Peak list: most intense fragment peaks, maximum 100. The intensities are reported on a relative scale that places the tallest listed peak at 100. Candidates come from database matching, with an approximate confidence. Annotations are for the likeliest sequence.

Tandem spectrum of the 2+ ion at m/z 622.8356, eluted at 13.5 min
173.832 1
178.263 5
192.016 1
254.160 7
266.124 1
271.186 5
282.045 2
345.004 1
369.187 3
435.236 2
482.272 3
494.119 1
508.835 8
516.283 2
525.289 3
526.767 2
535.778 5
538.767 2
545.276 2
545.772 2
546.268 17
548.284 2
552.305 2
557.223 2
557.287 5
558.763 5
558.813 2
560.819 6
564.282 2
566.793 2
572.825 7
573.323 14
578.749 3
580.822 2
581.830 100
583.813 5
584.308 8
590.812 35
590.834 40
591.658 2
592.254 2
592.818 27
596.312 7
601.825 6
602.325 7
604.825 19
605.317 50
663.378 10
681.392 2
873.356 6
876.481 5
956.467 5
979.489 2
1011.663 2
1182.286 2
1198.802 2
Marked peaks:
* 254.160 = b2
* 369.187 = b3
* 435.236 = y3
* 525.289 = b4
* 535.778 = y8-H2O²⁺
* 546.268 = y4-H2O
* 548.284 = b8-H2O²⁺
* 557.287 = b8²⁺
* 564.282 = y4
* 590.834 = prec-CH4SO²⁺
* 663.378 = b5-H2O
* 681.392 = b5
* 876.481 = y6
Putative peptide: RPDRRERM[+15.9949]L (0.90)
Chemical formula: C49H89N21O15S | Mass error: -0.1 ppm | Cleavages seen: 6 of 8 | Protein match: Inactive glycosyltransferase 25 family member 3 (CERCAM, Q5T4B2) | Protein positions: 330-338 | Protein's organism: Homo sapiens | Precursor neutral mass: 1243.657 Da | Stretches of unproven order: R1-P2, R7-M8

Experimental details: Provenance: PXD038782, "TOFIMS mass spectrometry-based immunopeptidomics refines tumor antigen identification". Sample species: Homo sapiens. Experimental condition: extract: HLA ligand immunoaffinity purification; method: Orbitrap Fusion Lumos DDA. The peptides were measured without protease digestion. The technique used to fragment the peptides was CID.